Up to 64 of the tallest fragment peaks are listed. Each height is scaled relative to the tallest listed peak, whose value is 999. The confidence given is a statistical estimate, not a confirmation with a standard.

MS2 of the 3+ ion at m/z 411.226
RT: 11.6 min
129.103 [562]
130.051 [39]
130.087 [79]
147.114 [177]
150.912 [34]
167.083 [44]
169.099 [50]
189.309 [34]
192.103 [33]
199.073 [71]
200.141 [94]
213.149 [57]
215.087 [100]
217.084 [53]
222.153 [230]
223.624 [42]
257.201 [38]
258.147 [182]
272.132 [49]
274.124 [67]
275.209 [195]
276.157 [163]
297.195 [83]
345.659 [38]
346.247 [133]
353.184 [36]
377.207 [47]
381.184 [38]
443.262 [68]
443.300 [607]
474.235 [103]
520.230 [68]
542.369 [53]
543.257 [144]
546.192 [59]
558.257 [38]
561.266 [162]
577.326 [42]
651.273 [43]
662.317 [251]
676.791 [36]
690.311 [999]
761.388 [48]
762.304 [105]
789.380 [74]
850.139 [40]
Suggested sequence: SRETSEVPAKK
Confidence: 99%
Modified residues: none
Monoisotopic mass: 1230.6568 Da
Explained intensity: 75%
Cleavages seen: 7 of 10
Fragment matches:
129.10: y1-H2O
130.09: y1-NH3
147.11: y1
169.10: int. PA
199.07: int. SE-H2O
200.14: int. AK
217.08: int. SE
222.15: y4 2+
257.20: y2-H2O
272.13: b5-H2O 2+
275.21: y2
297.20: int. PAK
345.66: b6 2+
346.25: y3
443.30: y4
474.24: b4
542.37: y5
543.26: b5-H2O
561.27: b5
662.32: a6
690.31: b6
761.39: a7
789.38: b7

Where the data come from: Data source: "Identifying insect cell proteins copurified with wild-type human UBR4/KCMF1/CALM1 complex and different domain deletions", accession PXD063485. The sample was taken from Trichoplusia ni. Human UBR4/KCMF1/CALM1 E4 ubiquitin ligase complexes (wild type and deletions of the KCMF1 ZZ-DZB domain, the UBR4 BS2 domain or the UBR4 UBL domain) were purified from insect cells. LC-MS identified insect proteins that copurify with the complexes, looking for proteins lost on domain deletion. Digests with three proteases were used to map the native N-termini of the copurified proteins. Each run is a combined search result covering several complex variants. The sample: strain: High Five cells; material: purified recombinant human UBR4/KCMF1/CALM1 complex with copurified insect proteins; extract: HisTrap affinity and size-exclusion purification. Digestion enzyme: trypsin. Spectra from Orbitrap Exploris 480, fragmentation method HCD.